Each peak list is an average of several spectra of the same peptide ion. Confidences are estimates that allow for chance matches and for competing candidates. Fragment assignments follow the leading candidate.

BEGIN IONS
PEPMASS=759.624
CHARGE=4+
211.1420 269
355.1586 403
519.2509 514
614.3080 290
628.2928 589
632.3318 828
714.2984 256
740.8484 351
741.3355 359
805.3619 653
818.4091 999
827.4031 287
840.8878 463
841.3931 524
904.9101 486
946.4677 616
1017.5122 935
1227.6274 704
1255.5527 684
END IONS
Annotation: 519.25 = y4, 632.33 = y5 +I, 818.41 = y6 +W, 946.47 = y7 +Q, 1017.51 = y8 +A, 1227.63 = y10 +PL, 614.31 = y10++, 714.30 = b6, 827.40 = b7 +I, 1255.55 = b10 +HYQ, 628.29 = b10++, 740.85 = b12++ +PQ, 805.36 = b13++ +E, 840.89 = b14++ +A, 904.91 = b15++ +Q, 211.14 = int. PL, 355.16 = int. PQE, 841.39 = b14++ 13C
Call: FDHSNIIHYQPQEAQPLAQWIENTR (prob. 99%)
Modified residues: none
Formula: C136H199N39O41
Monoisotopic mass: 3034.4686 Da
Intensity explained: 96%
Bond coverage: 12 of 24
Organism: Escherichia coli
Order taken from the database: F1-I6, H8-Q10, P11-Q12, P16-L17, E22-R25

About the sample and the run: Sample organism: Escherichia coli. Acquired with HCD fragmentation.